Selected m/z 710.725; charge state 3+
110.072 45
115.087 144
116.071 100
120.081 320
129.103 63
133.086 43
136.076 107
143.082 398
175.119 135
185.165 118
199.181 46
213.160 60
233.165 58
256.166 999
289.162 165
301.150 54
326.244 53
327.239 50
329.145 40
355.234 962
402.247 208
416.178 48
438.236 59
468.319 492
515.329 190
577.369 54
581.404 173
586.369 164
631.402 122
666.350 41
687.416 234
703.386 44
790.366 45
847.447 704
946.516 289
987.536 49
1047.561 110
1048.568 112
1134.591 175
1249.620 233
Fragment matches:
- a1, 115.087
- b1, 143.082
- y1, 175.119
- internal-LV-CO, 185.165
- internal-LV, 213.160
- b2, 256.166
- y2, 289.162
- internal-SGGV, 301.150
- internal-LVL, 326.244
- a3, 327.239
- internal-GGVD, 329.145
- b3, 355.234
- y3, 402.247
- b4, 468.319
- y4, 515.329
- b5, 581.404
- y5, 586.369
- y6, 687.416
- y7, 847.447
- y8, 946.516
- y9, 1047.561
- y9+i, 1048.568
- y10, 1134.591
- y11, 1249.620
Shortlist:
  [Carbamyl]-VLVLLSGGVDSTVC[Carbamidomethyl]TALLNR [high, 99%]
Mods: carbamylation on the N-terminus and carbamidomethylation on C14; Elemental formula: C91H160N26O30S; Calculated monoisotopic mass: 2129.1514 Da; Source protein: GMP synthase [glutamine-hydrolyzing] (GMPS, P49915); Residues: 239-258; Organism: Homo sapiens; Precursor neutral mass: 2129.153 Da

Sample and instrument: The sample comes from Homo sapiens. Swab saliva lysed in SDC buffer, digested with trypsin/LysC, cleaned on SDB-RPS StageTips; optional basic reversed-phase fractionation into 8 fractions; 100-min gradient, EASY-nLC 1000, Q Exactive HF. Experimental condition: material: saliva; clinical group: healthy; fraction: 2. Digestion enzyme: trypsin. Fragment ions were generated by HCD.